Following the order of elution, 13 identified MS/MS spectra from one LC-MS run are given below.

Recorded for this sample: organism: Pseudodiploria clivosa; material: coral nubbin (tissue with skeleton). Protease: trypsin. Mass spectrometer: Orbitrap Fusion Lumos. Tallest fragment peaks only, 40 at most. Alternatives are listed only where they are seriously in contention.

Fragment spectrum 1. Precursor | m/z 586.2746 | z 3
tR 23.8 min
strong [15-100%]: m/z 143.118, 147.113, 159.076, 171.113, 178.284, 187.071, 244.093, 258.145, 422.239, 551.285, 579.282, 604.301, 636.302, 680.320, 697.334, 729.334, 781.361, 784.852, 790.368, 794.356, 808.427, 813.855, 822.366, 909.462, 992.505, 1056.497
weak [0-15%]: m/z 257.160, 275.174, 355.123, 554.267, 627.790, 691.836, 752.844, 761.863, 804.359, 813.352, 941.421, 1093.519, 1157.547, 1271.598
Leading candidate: LGEGENTM[Oxidation]TKEEFQK
Confidence: high, 99%
Modified residues: oxidation on M8; Molecular formula: C73H117N19O29S; Measured neutral mass: 1755.802 Da; Order taken from the database: G4-E5
Ion assignments: a2 143.118, y1 147.113, internal GE-CO 159.076, b2 171.113, internal GE 187.071, internal EN 244.093, y2-H2O 257.160, y2-NH3 258.145, y2 275.174, y3 422.239, y4 551.285, y9^2 579.282, y10-CH4SO^2 604.301, y10-NH3^2 627.790, y10^2 636.302, y5 680.320, y12-CH4SO^2 697.334, y12^2 729.334, y13-H2O^2 784.852, y14-CH4SO^2 790.368, y6 808.427, y14-H2O^2 813.352, y14-NH3^2 813.855, y14^2 822.366, y7 909.462, y8-CH4SO 992.505, y8 1056.497, y9 1157.547, y10 1271.598

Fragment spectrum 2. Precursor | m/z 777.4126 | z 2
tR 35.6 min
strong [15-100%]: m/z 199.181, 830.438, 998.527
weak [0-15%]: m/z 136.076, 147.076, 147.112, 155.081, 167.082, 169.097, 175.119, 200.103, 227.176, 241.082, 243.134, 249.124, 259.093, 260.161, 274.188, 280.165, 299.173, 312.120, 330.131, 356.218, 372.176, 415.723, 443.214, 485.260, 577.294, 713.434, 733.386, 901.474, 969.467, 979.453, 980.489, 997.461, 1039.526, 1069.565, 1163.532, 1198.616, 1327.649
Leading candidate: IIEEAPAPGVSSEVR
Confidence: high, 99%
Modified residues: none; Molecular formula: C67H112N18O24; Measured neutral mass: 1552.811 Da; Order taken from the database: G9-V10, S11-E13
Ion assignments: internal PG 155.081, internal AP 169.097, y1 175.119, a2 199.181, b2 227.176, internal EE-H2O 241.082, internal IE 243.134, internal EE 259.093, y2 274.188, internal EEA-H2O 312.120, internal EEA 330.131, b3 356.218, internal IEE 372.176, y8^2 415.723, internal IEEA 443.214, b4 485.260, y5 577.294, y7 733.386, y8 830.438, y9 901.474, y10 998.527, y11 1069.565, y12 1198.616, y13 1327.649

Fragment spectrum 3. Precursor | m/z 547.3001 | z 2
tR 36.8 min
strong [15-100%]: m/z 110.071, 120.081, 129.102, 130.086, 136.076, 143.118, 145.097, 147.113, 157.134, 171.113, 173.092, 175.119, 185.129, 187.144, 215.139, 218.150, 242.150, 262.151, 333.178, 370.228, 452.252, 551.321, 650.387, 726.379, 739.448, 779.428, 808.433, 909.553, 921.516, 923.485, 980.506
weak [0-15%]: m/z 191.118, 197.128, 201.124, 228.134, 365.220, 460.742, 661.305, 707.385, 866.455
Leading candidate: LGGSEVVSFAK
Confidence: high, 99%
Modified residues: none; Molecular formula: C49H80N12O16; Measured neutral mass: 1092.586 Da; Order taken from the database: none
Ion assignments: imm F 120.081, y1-H2O 129.102, y1-NH3 130.086, a2 143.118, y1 147.113, b2 171.113, y2-NH3 201.124, y2 218.150, b3 228.134, y3 365.220, y4 452.252, y5 551.321, y6 650.387, y7 779.428, y8 866.455, y9 923.485, y10 980.506

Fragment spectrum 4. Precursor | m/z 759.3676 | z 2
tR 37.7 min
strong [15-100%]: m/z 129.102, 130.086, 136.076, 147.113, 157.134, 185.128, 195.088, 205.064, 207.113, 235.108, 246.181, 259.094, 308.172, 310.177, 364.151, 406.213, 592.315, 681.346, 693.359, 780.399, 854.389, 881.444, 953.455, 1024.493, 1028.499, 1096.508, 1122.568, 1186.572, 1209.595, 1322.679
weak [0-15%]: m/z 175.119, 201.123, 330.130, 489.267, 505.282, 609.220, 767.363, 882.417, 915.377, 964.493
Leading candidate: AIM[Oxidation]GTM[Oxidation]TVEEIYK
Confidence: high, 99%
Modified residues: oxidation on M3 and oxidation on M6; Molecular formula: C65H108N14O23S2; Measured neutral mass: 1516.721 Da; Order taken from the database: A1-I2, G4-T5, M6-V8, E9-I11
Ion assignments: y1-H2O 129.102, y1-NH3 130.086, imm Y 136.076, y1 147.113, a2 157.134, b2 185.128, y2 310.177, y5 681.346, y8-CH4SO 964.493, y8 1028.499, y10-CH4SO 1122.568, y10 1186.572

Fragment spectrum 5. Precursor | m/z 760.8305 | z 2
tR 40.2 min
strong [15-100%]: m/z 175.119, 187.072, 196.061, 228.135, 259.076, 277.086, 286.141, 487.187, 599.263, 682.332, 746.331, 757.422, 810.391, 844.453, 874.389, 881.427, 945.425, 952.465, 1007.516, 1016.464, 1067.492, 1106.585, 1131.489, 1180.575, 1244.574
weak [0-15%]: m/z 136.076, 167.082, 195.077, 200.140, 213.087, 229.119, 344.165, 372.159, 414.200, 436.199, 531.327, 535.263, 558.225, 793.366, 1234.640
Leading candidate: EM[Oxidation]LDAAQFYM[Oxidation]NR
Confidence: high, 99%
Modified residues: oxidation on M2 and oxidation on M10; Molecular formula: C64H97N17O22S2; Measured neutral mass: 1519.646 Da; Order taken from the database: E1-M2, M10-N11
Ion assignments: imm Y 136.076, y1 175.119, b2-CH4SO 213.087, b2-H2O 259.076, b2 277.086, b3-H2O 372.159, y3 436.199, b4-H2O 487.187, y4-CH4SO 535.263, b5-H2O 558.225, y4 599.263, y5-CH4SO 682.332, y5 746.331, y6-CH4SO 810.391, y6 874.389, y7-CH4SO 881.427, y7 945.425, y8-CH4SO 952.465, y8 1016.464, y9-CH4SO 1067.492, y9 1131.489, y10-CH4SO 1180.575, y10 1244.574

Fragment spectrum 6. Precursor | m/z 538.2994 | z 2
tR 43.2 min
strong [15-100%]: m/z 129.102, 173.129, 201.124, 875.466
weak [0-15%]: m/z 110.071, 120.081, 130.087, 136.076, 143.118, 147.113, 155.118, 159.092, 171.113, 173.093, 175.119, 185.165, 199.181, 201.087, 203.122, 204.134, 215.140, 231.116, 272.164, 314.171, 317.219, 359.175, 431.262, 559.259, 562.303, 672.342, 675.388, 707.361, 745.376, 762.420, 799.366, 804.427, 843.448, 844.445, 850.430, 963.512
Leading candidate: TVAELMNLGK
Confidence: fairly high, 90%
Modified residues: none; Molecular formula: C46H82N12O15S; Measured neutral mass: 1074.584 Da; Order taken from the database: T1-V2
Ion assignments: y1-H2O 129.102, y1-NH3 130.087, internal VA-CO 143.118, y1 147.113, internal VA 171.113, internal AE-CO 173.093, a2 173.129, internal AE 201.087, b2 201.124, y2 204.134, b3 272.164, internal AEL 314.171, y3 317.219, internal LMN 359.175, y4 431.262, y5 562.303, y6 675.388, y7 804.427, y8 875.466

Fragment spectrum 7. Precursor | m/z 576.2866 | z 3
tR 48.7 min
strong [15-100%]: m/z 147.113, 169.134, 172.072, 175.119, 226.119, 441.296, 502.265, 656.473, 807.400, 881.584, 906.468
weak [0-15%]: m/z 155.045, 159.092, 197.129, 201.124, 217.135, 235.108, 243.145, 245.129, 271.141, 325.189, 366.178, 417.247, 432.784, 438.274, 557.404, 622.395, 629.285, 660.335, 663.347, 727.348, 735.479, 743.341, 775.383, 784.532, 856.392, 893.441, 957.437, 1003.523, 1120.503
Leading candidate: LKVEHYTEYEM[Oxidation]IR
Confidence: high, 99%
Modified residues: oxidation on M11; Molecular formula: C77H119N19O24S; Measured neutral mass: 1725.838 Da; Order taken from the database: L1-K2, V3-E4, Y9-I12
Ion assignments: y1 175.119, y9^2 629.285, y5-CH4SO 663.347, y5 727.348, y11^2 743.341, y6 856.392, y7-CH4SO 893.441, y7 957.437, y8 1120.503

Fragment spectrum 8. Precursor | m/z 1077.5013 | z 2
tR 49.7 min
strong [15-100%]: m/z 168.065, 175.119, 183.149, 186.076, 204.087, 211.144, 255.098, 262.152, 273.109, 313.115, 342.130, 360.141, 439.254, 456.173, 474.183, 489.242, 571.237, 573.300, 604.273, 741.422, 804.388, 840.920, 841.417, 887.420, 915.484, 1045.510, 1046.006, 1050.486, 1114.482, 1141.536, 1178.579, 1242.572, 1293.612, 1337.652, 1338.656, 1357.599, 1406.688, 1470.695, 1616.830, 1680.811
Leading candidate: [Acetyl]-TESNPLLDKYM[Oxidation]SLDQGER
Confidence: fairly high, 90%
Modified residues: acetylation on the N-terminus and oxidation on M11; Molecular formula: C90H144N24O35S; Measured neutral mass: 2152.988 Da; Order taken from the database: T1-E2, Y10-M11, S12-L13, Q15-E17
Ion assignments: y1 175.119, internal PL-CO 183.149, internal PL 211.144, b2-H2O 255.098, b2 273.109, b3-H2O 342.130, b3 360.141, internal PLLD 439.254, b4-H2O 456.173, b4 474.183, y4 489.242, b5 571.237, y5 604.273, y7 804.388, y14^2 840.920, y14^2 isotope 841.417, y8-CH4SO 887.420, parent-CH4SO^2 1045.510, parent-CH4SO^2 isotope 1046.006, y9-CH4SO 1050.486, y9 1114.482, y10-CH4SO 1178.579, y10 1242.572, y11-CH4SO 1293.612, y11 1357.599, y12-CH4SO 1406.688, y12 1470.695, y14-CH4SO 1616.830, y14 1680.811

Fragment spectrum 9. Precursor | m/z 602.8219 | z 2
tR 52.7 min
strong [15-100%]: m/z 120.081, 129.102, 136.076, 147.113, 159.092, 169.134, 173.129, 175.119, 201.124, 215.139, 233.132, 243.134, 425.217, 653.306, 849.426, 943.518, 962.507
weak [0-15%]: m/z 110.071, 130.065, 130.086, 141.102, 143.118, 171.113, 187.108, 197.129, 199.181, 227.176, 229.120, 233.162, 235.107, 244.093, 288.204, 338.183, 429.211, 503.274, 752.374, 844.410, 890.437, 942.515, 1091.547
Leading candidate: IELPVWEYR
Confidence: high, 99%
Modified residues: none; Molecular formula: C58H85N13O15; Measured neutral mass: 1203.629 Da; Order taken from the database: W6-E7
Ion assignments: imm Y 136.076, imm W 159.092, internal PV-CO 169.134, y1 175.119, internal PV 197.129, a2 215.139, b2 243.134, y2 338.183, y6^2 425.217, y4 653.306, y5 752.374, y6 849.426, y7 962.507, y8 1091.547

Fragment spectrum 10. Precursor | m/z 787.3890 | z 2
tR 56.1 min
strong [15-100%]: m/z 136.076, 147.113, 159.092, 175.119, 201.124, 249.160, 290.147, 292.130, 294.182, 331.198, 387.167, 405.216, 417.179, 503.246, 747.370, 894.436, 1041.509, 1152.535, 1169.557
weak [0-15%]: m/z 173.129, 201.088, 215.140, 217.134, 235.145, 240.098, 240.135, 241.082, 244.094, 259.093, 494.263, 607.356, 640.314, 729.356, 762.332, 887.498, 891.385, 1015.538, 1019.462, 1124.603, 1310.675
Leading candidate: IYQQFFPFGDPSK
Confidence: high, 99%
Modified residues: none; Molecular formula: C77H104N16O20; Measured neutral mass: 1572.763 Da; Order taken from the database: I1-Q3, P7-F8, G9-D10, P11-S12
Ion assignments: imm Y 136.076, y1 147.113, a2 249.160, internal YQ 292.130, y3 331.198, b3 405.216, internal PFGD 417.179, y5 503.246, y11-H2O^2 640.314, y7-H2O 729.356, y7 747.370, y8 894.436, y9 1041.509, y10-NH3 1152.535, y10 1169.557

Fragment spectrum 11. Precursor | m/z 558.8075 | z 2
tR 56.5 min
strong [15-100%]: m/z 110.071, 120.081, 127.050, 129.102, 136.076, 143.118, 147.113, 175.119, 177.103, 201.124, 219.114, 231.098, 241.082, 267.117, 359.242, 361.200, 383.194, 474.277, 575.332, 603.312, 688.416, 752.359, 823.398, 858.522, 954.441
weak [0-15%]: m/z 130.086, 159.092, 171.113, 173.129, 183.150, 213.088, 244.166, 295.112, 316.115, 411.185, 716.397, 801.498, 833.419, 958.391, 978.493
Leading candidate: EEGILTLWR
Confidence: high, 99%
Modified residues: none; Molecular formula: C51H81N13O15; Measured neutral mass: 1115.600 Da; Order taken from the database: T6-L7
Ion assignments: internal GI-CO 143.118, imm W 159.092, internal GI 171.113, y1 175.119, a2 231.098, b2-H2O 241.082, b3 316.115, y2 361.200, b4-H2O 411.185, y4 575.332, y5 688.416, y6 801.498, y7 858.522

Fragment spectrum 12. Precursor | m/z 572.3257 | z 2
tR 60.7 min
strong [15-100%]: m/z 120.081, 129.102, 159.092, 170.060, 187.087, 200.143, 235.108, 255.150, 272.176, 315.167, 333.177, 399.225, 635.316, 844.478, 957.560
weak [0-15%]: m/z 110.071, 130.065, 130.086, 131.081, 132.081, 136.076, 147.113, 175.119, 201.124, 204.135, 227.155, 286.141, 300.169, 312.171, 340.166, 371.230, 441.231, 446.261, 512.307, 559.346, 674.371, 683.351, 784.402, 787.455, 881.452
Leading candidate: WIGLDLIEGK
Confidence: high, 99%
Modified residues: none; Molecular formula: C54H86N12O15; Measured neutral mass: 1142.637 Da; Order taken from the database: none
Ion assignments: y1-H2O 129.102, y1-NH3 130.086, y1 147.113, imm W 159.092, y2 204.135, a2 272.176, internal GLD 286.141, b2 300.169, y3-H2O 315.167, y3 333.177, internal IGLD 399.225, y4 446.261, y5 559.346, y6 674.371, y7 787.455, y8 844.478, y9 957.560

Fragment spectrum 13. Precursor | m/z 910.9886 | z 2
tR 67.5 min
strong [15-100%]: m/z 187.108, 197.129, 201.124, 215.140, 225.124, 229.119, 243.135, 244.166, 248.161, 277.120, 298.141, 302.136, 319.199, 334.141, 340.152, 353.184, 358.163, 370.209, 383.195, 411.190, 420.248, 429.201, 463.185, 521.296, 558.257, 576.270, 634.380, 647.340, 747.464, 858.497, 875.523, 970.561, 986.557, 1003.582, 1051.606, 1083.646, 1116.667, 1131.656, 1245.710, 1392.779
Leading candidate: EIDAFELQQILTTATK
Confidence: high, 99%
Modified residues: none; Molecular formula: C81H133N19O28; Measured neutral mass: 1819.963 Da; Order taken from the database: E1-I2, T15-K16
Ion assignments: internal ID-CO 201.124, a2 215.140, b2-H2O 225.124, internal ID 229.119, b2 243.135, y2 248.161, internal FE 277.120, y3 319.199, internal DAF 334.141, b3-H2O 340.152, b3 358.163, internal LQQ 370.209, b4-H2O 411.190, y4 420.248, b4 429.201, internal DAFE 463.185, y5 521.296, b5-H2O 558.257, b5 576.270, y6 634.380, y7 747.464, y8-NH3 858.497, y8 875.523, y9-NH3 986.557, y9 1003.582, y10 1116.667, y11 1245.710, y12 1392.779